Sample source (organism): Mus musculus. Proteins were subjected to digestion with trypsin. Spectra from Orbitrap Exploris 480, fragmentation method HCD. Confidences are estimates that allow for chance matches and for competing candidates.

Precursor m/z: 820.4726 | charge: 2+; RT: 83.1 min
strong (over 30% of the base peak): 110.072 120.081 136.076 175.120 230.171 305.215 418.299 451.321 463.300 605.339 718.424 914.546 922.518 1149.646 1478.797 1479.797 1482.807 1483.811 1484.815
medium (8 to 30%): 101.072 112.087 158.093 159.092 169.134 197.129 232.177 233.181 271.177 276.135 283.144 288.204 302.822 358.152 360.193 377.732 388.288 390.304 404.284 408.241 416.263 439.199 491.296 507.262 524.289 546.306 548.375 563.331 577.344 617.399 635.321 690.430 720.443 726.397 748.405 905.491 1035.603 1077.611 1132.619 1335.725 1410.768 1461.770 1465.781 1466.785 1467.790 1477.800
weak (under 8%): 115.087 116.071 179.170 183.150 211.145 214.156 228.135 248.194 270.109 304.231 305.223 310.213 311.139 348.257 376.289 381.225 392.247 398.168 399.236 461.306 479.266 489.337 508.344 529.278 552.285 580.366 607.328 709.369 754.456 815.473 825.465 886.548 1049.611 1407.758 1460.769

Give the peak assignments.
922.518: y7
718.424: b3
175.120: y1
305.215: cleaved tag
605.339: b2
1149.646: y9
120.081: imm. F
136.076: imm. Y
914.546: b5
463.300: a1
360.193: PVY internal
1035.603: y8
635.321: PVYFQ internal
491.296: b1
690.430: a3
905.491: y7-NH3
439.199: YFQ internal
726.397: y5
158.093: y1-NH3
748.405: PVYFQI internal
563.331: y4
101.072: imm. Q
507.262: PVYF internal
1132.619: y9-NH3
1077.611: b6
416.263: y3
159.092: imm. W
271.177: y2-NH3
112.087: imm. R-NH3
288.204: y2
577.344: a2
546.306: y4-NH3
399.236: y3-NH3
815.473: b4
825.465: y6
886.548: a5
310.213: LPV internal
709.369: y5-NH3
1049.611: a6
552.285: YFQI internal

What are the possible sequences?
{"(tmtpro)-WNLPVYFQIR": 0.99}

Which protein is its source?
Conserved oligomeric Golgi complex subunit 2 (Cog2, Q921L5), residues 380 to 389.

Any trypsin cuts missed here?
Missed cleavages: none.

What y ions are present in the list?
y1, y2, y3, y4, y5, y6, y7, y8 and y9.

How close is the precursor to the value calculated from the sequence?
A theoretical m/z of 820.4676 puts the error at +6.1 ppm.